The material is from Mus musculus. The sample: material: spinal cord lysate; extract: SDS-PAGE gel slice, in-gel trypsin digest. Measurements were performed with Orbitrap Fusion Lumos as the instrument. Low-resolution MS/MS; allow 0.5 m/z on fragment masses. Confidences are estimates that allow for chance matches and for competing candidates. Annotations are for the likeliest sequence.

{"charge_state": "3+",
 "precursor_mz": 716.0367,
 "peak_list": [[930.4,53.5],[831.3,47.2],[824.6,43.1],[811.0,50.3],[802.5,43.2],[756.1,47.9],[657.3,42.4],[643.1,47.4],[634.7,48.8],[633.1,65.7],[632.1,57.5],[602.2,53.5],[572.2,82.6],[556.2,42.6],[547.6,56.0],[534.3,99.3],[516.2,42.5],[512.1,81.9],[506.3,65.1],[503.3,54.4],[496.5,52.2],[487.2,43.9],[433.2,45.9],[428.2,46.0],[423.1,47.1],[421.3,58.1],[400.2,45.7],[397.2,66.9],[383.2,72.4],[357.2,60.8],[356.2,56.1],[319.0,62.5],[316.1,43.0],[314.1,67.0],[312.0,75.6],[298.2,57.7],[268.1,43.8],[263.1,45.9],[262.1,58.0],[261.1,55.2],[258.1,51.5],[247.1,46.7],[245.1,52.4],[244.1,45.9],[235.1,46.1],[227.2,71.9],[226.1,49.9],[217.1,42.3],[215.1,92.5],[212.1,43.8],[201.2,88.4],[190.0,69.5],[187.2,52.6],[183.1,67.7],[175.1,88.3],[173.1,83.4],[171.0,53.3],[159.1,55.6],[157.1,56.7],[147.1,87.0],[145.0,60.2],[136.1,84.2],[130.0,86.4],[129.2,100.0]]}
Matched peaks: y1 (147.1) | y3 (357.2) | y4 (428.2) | y11++ (632.1) | b3 (314.1) | b14++ (831.3)
Best match: [+42.0106]-TIGQVKSQTMLKS[+79.9663]HGAPLK [15%]; or TIGQVK[+42.0106]SQTMLKS[+79.9663]HGAPLK [15%]